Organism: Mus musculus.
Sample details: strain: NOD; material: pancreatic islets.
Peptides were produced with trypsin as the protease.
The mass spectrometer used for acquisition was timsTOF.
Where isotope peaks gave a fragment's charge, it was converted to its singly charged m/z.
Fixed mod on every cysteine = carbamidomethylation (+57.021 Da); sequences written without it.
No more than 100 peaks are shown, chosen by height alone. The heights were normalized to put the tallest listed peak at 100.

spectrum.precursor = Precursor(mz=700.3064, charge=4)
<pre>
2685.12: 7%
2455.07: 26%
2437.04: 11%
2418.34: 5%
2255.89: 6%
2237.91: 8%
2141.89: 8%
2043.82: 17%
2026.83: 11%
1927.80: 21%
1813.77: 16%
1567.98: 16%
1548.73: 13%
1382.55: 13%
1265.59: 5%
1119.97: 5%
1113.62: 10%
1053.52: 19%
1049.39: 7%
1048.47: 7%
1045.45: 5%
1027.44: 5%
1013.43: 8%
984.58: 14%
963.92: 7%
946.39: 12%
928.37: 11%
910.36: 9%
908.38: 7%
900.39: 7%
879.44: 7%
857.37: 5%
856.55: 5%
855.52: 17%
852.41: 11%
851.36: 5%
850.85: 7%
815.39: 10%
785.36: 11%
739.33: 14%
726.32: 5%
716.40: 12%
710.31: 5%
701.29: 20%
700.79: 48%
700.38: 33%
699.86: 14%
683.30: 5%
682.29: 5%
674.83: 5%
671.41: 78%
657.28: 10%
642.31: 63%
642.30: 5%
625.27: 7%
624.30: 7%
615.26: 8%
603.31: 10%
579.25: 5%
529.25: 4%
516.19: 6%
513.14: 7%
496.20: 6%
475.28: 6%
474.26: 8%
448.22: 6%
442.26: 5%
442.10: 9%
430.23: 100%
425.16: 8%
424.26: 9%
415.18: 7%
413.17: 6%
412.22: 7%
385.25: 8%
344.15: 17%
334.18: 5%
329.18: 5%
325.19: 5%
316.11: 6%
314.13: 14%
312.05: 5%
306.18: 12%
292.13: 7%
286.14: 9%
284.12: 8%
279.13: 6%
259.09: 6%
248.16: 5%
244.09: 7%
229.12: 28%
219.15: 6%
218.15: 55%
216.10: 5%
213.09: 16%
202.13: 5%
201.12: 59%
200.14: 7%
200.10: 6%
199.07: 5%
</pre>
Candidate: IDDPTDSKPEDWDKPEHIPDPDAK with a calcium ion in place of two protons (+37.947 Da) (unlocalised)
Estimated probability: 0.40
Could also be: none found
Measured neutral mass: 2797.196 Da
Annotation:
* 218.15 = y2
* 430.23 = y4
* 642.31 = y6
* 963.92 = y16^2+
* 2455.07 = y21
* 857.37 = y22^3+
* 2685.12 = y23
* 229.12 = b2
* 344.15 = b3
* 2043.82 = b17
* 200.14 = y2-H2O
* 412.22 = y4-H2O
* 624.30 = y6-H2O
* 2437.04 = y21-H2O
* 201.12 = a2
* 213.09 = int DP
* 284.12 = int PDA
* 425.16 = int PDPD
* 496.20 = int PDPDA
* 202.13 = a2 isotope
* 219.15 = y2 isotope